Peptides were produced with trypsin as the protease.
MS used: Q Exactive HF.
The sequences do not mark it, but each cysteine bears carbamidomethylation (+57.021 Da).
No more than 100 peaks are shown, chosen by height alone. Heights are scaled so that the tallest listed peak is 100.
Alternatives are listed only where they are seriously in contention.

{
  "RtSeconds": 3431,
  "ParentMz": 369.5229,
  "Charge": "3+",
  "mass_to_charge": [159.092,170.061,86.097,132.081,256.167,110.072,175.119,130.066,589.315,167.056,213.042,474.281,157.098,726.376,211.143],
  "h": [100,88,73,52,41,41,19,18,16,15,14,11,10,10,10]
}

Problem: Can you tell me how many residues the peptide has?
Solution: Peptide length = 8 residues.

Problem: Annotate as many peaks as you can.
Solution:
175.119,y(1)
474.281,y(3)
589.315,y(4)
726.376,y(5)
86.097,Imm-L/I
110.072,Imm-H
159.092,Imm-W

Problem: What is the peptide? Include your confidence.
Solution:
- WPPHDWLR: very strong, 99%

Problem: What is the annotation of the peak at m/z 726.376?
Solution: m/z 726.376 corresponds to y(5), i.e. the last 5 residues (HDWLR), charge 1+.